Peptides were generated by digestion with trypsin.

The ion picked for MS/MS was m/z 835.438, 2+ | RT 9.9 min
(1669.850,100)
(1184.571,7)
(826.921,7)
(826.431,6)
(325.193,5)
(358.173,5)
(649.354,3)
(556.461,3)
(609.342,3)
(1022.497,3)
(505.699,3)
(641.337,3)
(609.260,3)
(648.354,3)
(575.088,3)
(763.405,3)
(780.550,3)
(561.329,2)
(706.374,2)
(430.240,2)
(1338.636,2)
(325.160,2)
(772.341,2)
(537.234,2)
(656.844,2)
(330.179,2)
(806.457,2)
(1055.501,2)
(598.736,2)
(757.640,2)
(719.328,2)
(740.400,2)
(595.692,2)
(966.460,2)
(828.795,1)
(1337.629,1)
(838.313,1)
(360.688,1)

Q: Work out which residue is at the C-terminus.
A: Lysine [K].

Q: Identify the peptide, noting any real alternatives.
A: GSNVKPFYESIDVSK
Conf.: almost certain
Also possible: none close

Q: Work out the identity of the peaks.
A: y5 561.329, y6 648.354, y10 1184.571, y11^2+ 656.844, y12^2+ 706.374, y13^2+ 763.405, b4 358.173, b9 1022.497, b12 1337.629, a4 330.179, precursor-H2O^2+ 826.431, precursor-NH3^2+ 826.921, precursor 1669.850, PFYE internal 537.234

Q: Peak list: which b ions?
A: b4, b9 and b12.

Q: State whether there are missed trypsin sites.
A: None.

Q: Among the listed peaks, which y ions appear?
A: y5, y6, y10, y11, y12 and y13.

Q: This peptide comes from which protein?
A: 60S ribosomal protein L13-2, putative (PBK173_000450900, A0A0Z0ANU3), residues 164 to 178.